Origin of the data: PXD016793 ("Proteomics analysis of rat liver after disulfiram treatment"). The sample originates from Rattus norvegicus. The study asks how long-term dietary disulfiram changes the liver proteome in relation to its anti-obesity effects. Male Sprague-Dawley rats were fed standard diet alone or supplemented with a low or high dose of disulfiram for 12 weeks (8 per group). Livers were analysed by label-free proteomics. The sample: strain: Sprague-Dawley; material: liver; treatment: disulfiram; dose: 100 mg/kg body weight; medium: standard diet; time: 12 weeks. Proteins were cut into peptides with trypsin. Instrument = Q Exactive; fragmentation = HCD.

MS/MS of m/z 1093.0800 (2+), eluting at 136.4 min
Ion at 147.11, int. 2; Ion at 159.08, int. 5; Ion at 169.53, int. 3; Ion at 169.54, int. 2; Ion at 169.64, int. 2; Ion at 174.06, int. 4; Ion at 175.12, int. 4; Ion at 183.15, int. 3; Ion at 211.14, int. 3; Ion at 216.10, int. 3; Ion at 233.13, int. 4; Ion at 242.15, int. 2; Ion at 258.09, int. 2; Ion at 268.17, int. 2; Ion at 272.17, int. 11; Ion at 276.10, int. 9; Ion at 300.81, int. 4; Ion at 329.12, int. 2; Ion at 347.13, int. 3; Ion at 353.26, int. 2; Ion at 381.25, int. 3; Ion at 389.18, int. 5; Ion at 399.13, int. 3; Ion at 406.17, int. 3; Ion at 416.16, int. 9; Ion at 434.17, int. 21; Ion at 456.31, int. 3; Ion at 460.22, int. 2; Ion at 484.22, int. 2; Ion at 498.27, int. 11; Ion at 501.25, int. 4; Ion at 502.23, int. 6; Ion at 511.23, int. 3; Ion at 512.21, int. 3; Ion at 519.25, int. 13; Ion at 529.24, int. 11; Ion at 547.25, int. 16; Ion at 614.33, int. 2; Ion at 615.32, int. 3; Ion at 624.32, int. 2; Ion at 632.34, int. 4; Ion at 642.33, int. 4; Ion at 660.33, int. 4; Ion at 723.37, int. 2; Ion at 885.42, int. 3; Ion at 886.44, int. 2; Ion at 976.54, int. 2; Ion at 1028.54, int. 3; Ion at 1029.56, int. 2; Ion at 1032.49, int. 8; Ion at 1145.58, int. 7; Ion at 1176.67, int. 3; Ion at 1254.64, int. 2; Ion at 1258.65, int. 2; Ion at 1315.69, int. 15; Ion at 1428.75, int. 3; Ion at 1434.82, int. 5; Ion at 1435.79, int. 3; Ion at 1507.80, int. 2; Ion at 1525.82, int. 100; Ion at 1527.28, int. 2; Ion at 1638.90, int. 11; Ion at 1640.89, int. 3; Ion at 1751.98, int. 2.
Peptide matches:
#1 SAGW[+31.9898]IIPIGLLFC[+57.0215]NLPEPR - 90%
Modifications: dioxidation on W4 and carbamidomethylation on C13
Mass error: +2.4 ppm
Matched intensity: 78%
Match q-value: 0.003
Peak assignments:
| m/z | ion |
|---|---|
| 175.12 | y1+ +R |
| 272.17 | y2+ +P |
| 498.27 | y4+ +PE |
| 885.42 | y7+ +C[+57.0215]NL |
| 1032.49 | y8+ +F |
| 1145.58 | y9+ +L |
| 1258.65 | y10+ +L |
| 1315.69 | y11+ +G |
| 1428.75 | y12+ +I |
| 1525.82 | y13+ +P |
| 1638.90 | y14+ +I |
| 1751.98 | y15+ +I |
| 159.08 | b2+ +SA |
| 216.10 | b3+ +G |
| 434.17 | b4+ +W[+31.9898] |
| 547.25 | b5+ +I |
| 660.33 | b6+ +I |
| 1507.80 | y13-H2O+ |
| 976.54 | y16-H2O++ |
| 416.16 | b4-H2O+ |
| 529.24 | b5-H2O+ |
| 642.33 | b6-H2O+ |
| 406.17 | a4+ |
| 519.25 | a5+ |
| 632.34 | a6+ |
| 183.15 | IP-CO internal |
| 211.14 | IP internal |
| 268.17 | PIG internal |
| 276.10 | GW[+31.9898] internal |
| 347.13 | AGW[+31.9898] internal |
| 381.25 | IPIG internal |
| 389.18 | GW[+31.9898]I internal |
| 460.22 | AGW[+31.9898]I internal |